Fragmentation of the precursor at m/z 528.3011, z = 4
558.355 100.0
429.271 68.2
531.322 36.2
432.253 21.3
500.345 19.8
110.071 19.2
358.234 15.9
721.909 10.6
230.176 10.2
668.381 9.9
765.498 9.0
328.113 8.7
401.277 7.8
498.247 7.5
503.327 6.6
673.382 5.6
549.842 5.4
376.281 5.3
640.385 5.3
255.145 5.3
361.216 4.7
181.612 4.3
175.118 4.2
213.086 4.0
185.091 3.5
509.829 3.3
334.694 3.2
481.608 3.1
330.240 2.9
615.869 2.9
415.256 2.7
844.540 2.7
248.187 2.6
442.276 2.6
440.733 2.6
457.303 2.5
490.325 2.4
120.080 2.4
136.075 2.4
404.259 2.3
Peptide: (tmt)-MAVHPDDPPRPILGLPR (confidence 0.99)
Modified residues: a TMT 6/10/11-plex tag on the N-terminus
Calculated monoisotopic mass: 2109.1720 Da
Matched intensity: 63%
Cleavages seen: 10 of 16
Protein: Mannonate dehydratase (uxuA, Q8XEG9)
Protein positions: 230-246
Taxon: Escherichia coli
Residues whose order the peaks leave open: M1-A2, P9-R10, P11-L13, G14-P16
Interpreted peaks:
110.071,imm(H)
175.118,y1
185.091,int PD-28
213.086,int PD
255.145,y2-17
328.113,int PDD
334.694,b4^2+
432.253,b2
440.733,b6^2+
442.276,y4
481.608,y13^3+
498.247,b7^2+
503.327,a3
509.829,y9^2+
531.322,b3
549.842,y10-17^2+
558.355,y10^2+
615.869,y11^2+
668.381,b4
673.382,y12^2+
721.909,y13^2+
765.498,y7

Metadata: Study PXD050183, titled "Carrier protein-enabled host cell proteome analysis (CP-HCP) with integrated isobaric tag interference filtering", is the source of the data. Species sampled: Escherichia coli. Experimental condition: strain: DH5-alpha; material: cell lysate digest; medium: LB broth. Proteolysis: trypsin. Fragmentation by HCD; spectra measured on Orbitrap Fusion.